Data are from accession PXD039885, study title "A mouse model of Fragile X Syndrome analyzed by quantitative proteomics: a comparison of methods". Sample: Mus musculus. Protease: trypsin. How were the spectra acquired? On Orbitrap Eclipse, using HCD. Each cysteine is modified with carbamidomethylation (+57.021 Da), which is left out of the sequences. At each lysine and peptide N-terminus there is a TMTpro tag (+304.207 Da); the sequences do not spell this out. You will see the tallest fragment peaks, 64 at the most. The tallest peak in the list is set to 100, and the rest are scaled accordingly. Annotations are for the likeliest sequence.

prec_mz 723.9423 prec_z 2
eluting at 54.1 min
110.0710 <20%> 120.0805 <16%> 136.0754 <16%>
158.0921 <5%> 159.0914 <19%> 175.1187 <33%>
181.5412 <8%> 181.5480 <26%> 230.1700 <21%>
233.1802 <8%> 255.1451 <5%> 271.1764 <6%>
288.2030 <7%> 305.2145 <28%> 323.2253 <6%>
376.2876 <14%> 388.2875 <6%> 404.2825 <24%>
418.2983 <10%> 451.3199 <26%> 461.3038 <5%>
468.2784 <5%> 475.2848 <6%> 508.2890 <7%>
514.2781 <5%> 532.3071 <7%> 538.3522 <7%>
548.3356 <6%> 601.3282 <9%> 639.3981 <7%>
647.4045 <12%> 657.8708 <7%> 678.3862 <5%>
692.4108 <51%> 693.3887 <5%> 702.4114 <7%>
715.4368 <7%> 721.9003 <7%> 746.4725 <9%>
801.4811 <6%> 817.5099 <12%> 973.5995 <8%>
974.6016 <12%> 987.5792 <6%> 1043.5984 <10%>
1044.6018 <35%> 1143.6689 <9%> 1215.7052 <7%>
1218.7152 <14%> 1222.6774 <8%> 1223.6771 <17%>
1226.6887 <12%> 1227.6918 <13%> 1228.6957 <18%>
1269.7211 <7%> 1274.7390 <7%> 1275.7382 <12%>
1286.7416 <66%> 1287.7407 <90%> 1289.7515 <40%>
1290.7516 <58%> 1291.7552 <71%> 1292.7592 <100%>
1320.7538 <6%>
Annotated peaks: 175.12 is y1 +R; 288.20 is y2 +I; 1043.60 is y10; 404.28 is b1 +V; 461.30 is b2 +G; 548.34 is b3 +S; 647.40 is b4 +V; 746.47 is b5 +V; 817.51 is b6 +A; 973.60 is b8 +VG; 158.09 is y1-17; 271.18 is y2-17; 514.28 is y4-17; 376.29 is a1; 159.09 is immonium W; 305.21 is whole tag
Call: VGSVVAVGWIR (secure, 99%)
Modified residues: only the fixed ones | Calculated mass: 1445.8679 Da | Cleavages seen: 9 of 10 | Protein: Sodium-dependent phosphate transporter 2 (Slc20a2, Q80UP8) | Protein positions: 600-610 | Taxon: Mus musculus